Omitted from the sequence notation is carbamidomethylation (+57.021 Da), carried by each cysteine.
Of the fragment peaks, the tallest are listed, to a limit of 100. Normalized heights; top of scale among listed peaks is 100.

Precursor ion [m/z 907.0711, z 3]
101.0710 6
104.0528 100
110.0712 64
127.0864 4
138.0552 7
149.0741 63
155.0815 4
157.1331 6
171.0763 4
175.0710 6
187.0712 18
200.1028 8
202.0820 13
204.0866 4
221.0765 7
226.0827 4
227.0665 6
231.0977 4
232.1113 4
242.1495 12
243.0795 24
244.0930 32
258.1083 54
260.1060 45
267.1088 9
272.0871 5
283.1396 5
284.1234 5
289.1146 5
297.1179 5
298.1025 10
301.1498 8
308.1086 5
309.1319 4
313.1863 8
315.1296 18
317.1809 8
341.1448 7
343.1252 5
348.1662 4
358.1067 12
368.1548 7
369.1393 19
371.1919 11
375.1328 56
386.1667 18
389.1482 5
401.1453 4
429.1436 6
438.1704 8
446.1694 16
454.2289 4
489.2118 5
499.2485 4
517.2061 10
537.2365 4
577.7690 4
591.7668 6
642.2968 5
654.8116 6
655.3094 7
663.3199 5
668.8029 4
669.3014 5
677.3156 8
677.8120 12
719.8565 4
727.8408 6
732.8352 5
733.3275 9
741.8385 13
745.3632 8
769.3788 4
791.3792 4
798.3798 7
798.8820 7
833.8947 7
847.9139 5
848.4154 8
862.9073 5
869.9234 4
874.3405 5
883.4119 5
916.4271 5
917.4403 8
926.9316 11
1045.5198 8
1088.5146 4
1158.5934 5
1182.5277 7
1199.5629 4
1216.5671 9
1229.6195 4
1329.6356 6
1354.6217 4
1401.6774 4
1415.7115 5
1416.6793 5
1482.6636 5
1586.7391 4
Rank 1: MQDAAIQATPARGTFDGNHEVSNSSD, probability 0.90
Formula: C110H171N35O44S; Monoisotopic mass: 2718.1940 Da; Mass error: -0.9 ppm; Source protein: Cordon-bleu protein-like 1 (Cobll1, Q3UMF0); Species: Mus musculus; Order taken from the database: M1-Q2, I6-N23, S25-D26
Fragment ions:
221.0765 → y2
308.1086 → y3
260.1060 → b2
375.1328 → b3
446.1694 → b4
517.2061 → b5
243.0795 → b2-NH3
358.1067 → b3-NH3
429.1436 → b4-NH3
232.1113 → a2
489.2118 → a5
258.1083 → int DAA
283.1396 → int QAT-H2O
289.1146 → int SNS
301.1498 → int QAT
309.1319 → int GNH
313.1863 → int AIQ
315.1296 → int QDA
371.1919 → int DAAI
386.1667 → int QDAA
438.1704 → int GNHE
101.0710 → Imm-Q
104.0528 → Imm-M
110.0712 → Imm-H

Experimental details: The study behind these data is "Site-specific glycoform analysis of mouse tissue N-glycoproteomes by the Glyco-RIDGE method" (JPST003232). This sample is of Mus musculus origin. Sample details: material: kidney. Enzyme used for proteolysis: trypsin. Instrument | LTQ Orbitrap Velos.